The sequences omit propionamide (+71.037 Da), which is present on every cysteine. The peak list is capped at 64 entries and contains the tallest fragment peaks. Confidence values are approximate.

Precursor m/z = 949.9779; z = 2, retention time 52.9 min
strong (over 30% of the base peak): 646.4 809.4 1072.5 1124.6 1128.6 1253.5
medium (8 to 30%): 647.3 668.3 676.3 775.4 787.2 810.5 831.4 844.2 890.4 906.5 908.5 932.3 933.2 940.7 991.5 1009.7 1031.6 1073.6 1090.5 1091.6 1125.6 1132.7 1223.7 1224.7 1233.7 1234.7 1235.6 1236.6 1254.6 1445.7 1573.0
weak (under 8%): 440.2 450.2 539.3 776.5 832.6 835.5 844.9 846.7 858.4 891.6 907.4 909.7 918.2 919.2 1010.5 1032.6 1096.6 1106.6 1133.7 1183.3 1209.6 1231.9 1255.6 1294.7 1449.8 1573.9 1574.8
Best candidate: ALYEQAVDTVYPVSSTR
Match confidence: 99%
Elemental formula: C84H131N21O29
Calculated monoisotopic mass: 1897.9422 Da
Precursor mass error: -0.5 ppm
Bonds covered: 8 of 16
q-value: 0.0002
Measured neutral mass: 1897.941 Da
Order not shown by the fragments: A1-Q5, P12-V13, S14-R17
Peak identities:
450.2  y4
646.4  y6
647.3  y6 13C
676.3  b6
775.4  b7
809.4  y7
810.5  y7 13C
890.4  b8
891.6  b8 13C
908.5  y8
909.7  y8 13C
991.5  b9
1009.7  y9
1010.5  y9 13C
1072.5  b10-H2O
1090.5  b10
1091.6  b10 13C
1106.6  y10-H2O
1124.6  y10
1125.6  y10 13C
1223.7  y11
1224.7  y11 13C
1235.6  b11-H2O
1253.5  b11
1254.6  b11 13C
1294.7  y12
1449.8  b13

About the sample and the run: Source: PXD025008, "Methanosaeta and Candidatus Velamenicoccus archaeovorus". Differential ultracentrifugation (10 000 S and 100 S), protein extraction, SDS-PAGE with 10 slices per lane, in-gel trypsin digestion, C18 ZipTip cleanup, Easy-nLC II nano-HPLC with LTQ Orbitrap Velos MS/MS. The sample: run type: fraction series; organism: Methanosaeta and Candidatus Velamenicoccus archaeovorus (enrichment culture); material: cells; medium: methanogenic medium with limonene as carbon source; extract: 10 000 S pellet (10kS cells); fraction: gel slice 04. Proteins were proteolysed with trypsin. MS2 spectra: CID, acquired on LTQ Orbitrap Velos. Fragment m/z values are accurate only to about 0.5.